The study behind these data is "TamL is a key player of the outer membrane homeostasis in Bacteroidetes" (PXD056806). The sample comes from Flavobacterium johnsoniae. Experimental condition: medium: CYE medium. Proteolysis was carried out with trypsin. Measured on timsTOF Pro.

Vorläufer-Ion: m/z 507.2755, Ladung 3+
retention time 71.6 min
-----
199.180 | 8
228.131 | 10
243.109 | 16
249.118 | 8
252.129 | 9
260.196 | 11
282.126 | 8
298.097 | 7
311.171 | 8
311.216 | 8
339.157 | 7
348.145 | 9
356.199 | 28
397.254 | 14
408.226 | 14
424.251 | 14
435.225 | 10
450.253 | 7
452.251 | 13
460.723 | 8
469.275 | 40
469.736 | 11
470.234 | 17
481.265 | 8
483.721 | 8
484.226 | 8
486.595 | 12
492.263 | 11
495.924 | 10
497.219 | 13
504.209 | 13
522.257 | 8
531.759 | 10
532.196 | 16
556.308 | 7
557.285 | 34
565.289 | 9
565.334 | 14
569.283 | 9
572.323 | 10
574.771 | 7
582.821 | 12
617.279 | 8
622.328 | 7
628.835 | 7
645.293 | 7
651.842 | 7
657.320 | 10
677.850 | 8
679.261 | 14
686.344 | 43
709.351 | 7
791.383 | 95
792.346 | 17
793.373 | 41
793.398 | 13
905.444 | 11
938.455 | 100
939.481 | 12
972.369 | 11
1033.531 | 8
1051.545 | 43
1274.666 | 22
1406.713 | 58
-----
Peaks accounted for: 228.13 b2 | 243.11 NQ internal | 260.20 y2 | 298.10 C[Carbamidomethyl]H internal | 356.20 b3 | 397.25 y3 | 452.25 b4-NH3 | 460.72 y7-H2O 2+ | 469.28 b4 | 469.74 y7 2+ | 532.20 SFC[Carbamidomethyl]H internal | 557.29 y4 | 565.33 b5-NH3 | 582.82 y9 2+ | 791.38 y6 | 938.46 y7 | 1033.53 y8-H2O | 1051.55 y8 | 1274.67 y10-H2O | 1406.71 y11
Candidate: LNQIIFSFC[Carbamidomethyl]HLK
Probability: 99%
Modified residues: carbamidomethylation on C9 | Chemical formula: C71H110N18O17S | Monoisotopic mass: 1518.8017 Da | Intensity explained: 53% | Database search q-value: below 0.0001 | Precursor neutral mass: 1518.805 Da